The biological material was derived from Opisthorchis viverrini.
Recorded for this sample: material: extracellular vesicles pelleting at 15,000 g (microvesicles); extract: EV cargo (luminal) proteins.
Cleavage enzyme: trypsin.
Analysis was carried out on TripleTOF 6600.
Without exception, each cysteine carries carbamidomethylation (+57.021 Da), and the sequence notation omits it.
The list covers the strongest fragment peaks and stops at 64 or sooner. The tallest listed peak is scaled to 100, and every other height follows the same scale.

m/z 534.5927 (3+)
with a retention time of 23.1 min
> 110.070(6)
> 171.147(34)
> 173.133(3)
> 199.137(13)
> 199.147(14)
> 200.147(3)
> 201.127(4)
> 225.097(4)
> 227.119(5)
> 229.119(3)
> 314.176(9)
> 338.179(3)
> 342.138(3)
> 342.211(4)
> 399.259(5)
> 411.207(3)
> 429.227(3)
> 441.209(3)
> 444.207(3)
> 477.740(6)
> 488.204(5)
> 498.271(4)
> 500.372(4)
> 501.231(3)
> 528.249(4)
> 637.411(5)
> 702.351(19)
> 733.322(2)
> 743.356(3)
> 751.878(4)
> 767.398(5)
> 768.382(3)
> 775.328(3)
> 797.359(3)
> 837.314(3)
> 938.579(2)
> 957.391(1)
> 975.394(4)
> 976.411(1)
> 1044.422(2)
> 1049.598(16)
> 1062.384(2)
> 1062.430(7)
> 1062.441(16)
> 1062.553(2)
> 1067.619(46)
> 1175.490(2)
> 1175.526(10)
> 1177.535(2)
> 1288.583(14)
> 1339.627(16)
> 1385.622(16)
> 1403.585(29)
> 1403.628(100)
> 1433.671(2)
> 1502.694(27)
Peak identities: 342.138 = y3 | 441.209 = y4 | 528.249 = y5 | 975.394 = y8 | 488.204 = y8(2+) | 1062.430 = y9 | 1175.526 = y10 | 1288.583 = y11 | 1403.628 = y12 | 1502.694 = y13 | 199.147 = b2 | 314.176 = b3 | 957.391 = y8-H2O | 1044.422 = y9-H2O | 1339.627 = y12-CH4SO | 1385.622 = y12-H2O | 171.147 = a2 | 225.097 = internal SH | 229.119 = internal DL | 110.070 = immonium H
Sequence: VVDLISHM(+15.99)YSVDHA (0.99)
Monoisotopic mass: 1600.7555 Da; Mass error: +0.5 ppm; Bond coverage: 9 of 13; Organism: Opisthorchis viverrini; Residues whose order the peaks leave open: H7-Y9, D12-A14